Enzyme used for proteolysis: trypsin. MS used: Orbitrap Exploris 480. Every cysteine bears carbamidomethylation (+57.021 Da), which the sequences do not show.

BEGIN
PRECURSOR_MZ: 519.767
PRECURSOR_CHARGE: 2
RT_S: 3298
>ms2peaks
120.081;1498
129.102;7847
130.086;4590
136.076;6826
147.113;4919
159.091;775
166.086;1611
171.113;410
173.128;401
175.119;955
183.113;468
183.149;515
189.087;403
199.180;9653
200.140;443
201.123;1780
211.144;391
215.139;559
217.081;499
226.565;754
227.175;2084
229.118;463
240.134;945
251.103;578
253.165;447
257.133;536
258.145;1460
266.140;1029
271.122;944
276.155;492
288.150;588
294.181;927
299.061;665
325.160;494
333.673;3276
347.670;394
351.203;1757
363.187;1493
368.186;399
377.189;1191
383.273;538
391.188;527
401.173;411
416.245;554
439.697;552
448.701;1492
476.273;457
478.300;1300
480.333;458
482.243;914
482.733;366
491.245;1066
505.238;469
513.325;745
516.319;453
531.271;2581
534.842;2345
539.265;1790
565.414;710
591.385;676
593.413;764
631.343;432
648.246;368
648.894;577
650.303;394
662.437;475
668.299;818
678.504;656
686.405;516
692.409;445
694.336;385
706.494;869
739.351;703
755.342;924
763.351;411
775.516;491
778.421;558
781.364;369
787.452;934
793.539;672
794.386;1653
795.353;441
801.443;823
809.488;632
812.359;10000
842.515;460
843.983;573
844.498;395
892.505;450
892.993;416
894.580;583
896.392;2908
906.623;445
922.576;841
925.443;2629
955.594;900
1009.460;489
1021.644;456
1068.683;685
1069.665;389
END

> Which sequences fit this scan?
LLGSEGMGFK, secure, 99%

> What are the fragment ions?
* 120.08 = immonium F
* 129.10 = y1-18
* 130.09 = y1-17
* 147.11 = y1
* 199.18 = a2
* 227.18 = b2
* 240.13 = int(LGS-18)
* 258.15 = int(LGS)
* 294.18 = y2
* 351.20 = y3
* 482.24 = y4
* 539.27 = y5
* 755.34 = y7
* 812.36 = y8
* 925.44 = y9